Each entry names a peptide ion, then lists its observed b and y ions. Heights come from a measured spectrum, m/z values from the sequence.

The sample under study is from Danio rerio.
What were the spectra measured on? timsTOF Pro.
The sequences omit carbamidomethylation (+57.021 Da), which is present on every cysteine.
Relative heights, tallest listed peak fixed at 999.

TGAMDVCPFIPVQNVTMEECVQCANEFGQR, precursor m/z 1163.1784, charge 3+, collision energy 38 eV
303.1775 203 y2
360.1990 489 y3
361.1540 135 b4
476.1810 208 b5
507.2674 468 y4
555.2433 448 y9++
575.2494 453 b6
604.7775 99 y10++
636.3100 333 y5
684.7928 120 y11++
735.2800 359 b7
749.3141 302 y12++
750.3529 385 y6
813.8354 203 y13++
821.3900 234 y7
832.3328 47 b8
879.3557 224 y14++
929.8795 224 y15++
979.4012 120 b9
979.4137 255 y16++
981.4207 260 y8
1036.4352 302 y17++
1092.4852 297 b10
1100.4645 120 y18++
1109.4792 187 y9
1189.5381 52 b11
1198.5250 999 y20++
1208.5477 104 y10
1255.0670 250 y21++
1288.6064 52 b12
1328.6013 234 y22++
1368.5784 57 y11
1377.1277 57 y23++
1416.6650 265 b13
1457.1429 68 y24++

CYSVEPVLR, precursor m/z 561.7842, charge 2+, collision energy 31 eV
288.2030 110 y2
324.1013 406 b2
387.2714 141 y3
411.1333 275 b3
484.3242 557 y4
510.2017 62 b4
613.3668 303 y5
639.2443 95 b5
712.4352 285 y6
799.4672 999 y7
835.3655 62 b7
962.5306 87 y8

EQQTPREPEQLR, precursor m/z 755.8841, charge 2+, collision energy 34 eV
258.1085 591 b2
386.1670 999 b3
416.2616 938 y3
545.3042 938 y4
642.3569 632 y5
771.3995 408 y6
869.4112 306 b7
966.4639 897 b8